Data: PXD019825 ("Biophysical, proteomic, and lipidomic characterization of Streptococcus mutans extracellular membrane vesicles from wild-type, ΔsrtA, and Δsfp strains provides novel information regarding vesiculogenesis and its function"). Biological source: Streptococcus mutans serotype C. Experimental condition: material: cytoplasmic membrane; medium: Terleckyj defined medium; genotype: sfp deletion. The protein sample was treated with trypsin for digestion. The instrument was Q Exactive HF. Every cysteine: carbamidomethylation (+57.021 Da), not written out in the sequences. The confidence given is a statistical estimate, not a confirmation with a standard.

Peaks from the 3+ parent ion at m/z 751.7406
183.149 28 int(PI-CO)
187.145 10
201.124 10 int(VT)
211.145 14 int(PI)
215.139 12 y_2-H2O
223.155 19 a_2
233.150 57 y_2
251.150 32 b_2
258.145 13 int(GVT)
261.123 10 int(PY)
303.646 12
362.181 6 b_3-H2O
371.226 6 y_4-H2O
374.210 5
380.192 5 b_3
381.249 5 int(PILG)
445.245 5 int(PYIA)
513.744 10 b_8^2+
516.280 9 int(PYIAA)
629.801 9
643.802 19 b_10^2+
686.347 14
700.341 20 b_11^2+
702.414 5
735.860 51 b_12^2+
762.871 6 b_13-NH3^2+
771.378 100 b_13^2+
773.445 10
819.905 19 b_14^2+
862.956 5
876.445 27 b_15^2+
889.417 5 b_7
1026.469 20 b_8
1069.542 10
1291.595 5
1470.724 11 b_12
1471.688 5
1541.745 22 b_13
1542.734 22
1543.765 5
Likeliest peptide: HLEFFNTHPYIAAPILGVTL (prob. 99%)
Mods: none; Elemental formula: C109H161N25O27; Theoretical neutral mass: 2252.1994 Da; Mass error: +0.3 ppm; Matched intensity: 82%; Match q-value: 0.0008; Precursor neutral mass: 2252.200 Da; Peptide ends: one end was not made by the enzyme; Order not shown by the fragments: H1-L2, F4-T7, P9-Y10, L16-V18, T19-L20